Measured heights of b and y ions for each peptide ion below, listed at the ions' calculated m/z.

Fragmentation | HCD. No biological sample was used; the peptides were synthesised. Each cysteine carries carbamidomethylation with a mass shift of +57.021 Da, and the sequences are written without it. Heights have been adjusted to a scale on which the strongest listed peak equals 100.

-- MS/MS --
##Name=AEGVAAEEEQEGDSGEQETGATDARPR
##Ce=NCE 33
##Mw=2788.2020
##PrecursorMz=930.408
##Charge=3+
175.119; 24 = y1
201.087; 48 = b2
258.108; 71 = b3
272.172; 17 = y2
357.177; 14 = b4
428.214; 9 = b5
499.310; 67 = y4
694.332; 11 = y13++
737.848; 60 = y14++
823.872; 40 = y16++
888.393; 17 = y17++
952.422; 28 = y18++
1016.944; 39 = y19++
1081.465; 44 = y20++
1145.986; 48 = y21++
1181.505; 73 = y22++
1217.023; 100 = y23++
1266.558; 11 = y24++
1295.068; 28 = y25++

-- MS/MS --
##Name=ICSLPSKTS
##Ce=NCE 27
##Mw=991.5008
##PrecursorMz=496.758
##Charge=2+
106.050; 2 = y1
207.098; 8 = y2
260.142; 4 = y5++
274.122; 53 = b2
316.684; 1 = y6++
335.193; 6 = y3
361.154; 25 = b3
393.713; 1 = b7++
422.225; 4 = y4
440.216; 18 = y8++
444.236; 3 = b8++
474.238; 5 = b4
519.277; 100 = y5
571.291; 1 = b5
632.361; 13 = y6
658.323; 1 = b6
719.393; 56 = y7
786.418; 1 = b7
879.424; 22 = y8
887.466; 1 = b8

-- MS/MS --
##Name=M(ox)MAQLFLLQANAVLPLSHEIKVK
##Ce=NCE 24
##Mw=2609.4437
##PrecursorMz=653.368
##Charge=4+
147.113; 2 = y1
246.181; 2 = y2
279.083; 4 = b2
478.179; 5 = b4
487.360; 2 = y4
506.972; 3 = y14+++
525.819; 25 = y9++
549.658; 17 = y15+++
582.361; 21 = y10++
587.352; 15 = y16+++
591.263; 25 = b5
625.047; 4 = y17+++
631.895; 36 = y11++
667.414; 26 = y12++
724.435; 66 = y13++
738.331; 49 = b6
759.954; 100 = y14++
823.983; 73 = y15++
840.494; 4 = y7
851.415; 68 = b7
880.525; 26 = y16++
937.067; 7 = y17++
964.499; 15 = b8
1010.601; 3 = y18++
1050.631; 19 = y9
1092.558; 3 = b9
1163.715; 6 = y10

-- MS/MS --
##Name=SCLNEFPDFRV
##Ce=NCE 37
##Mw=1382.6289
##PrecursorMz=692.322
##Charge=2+
248.070; 53 = b2
274.187; 7 = y2
317.171; 2 = y5++
361.154; 6 = b3
421.256; 100 = y3
475.197; 2 = b4
536.283; 4 = y4
604.240; 4 = b5
633.336; 41 = y5
780.404; 33 = y6
909.446; 14 = y7
1023.489; 27 = y8
1136.573; 15 = y9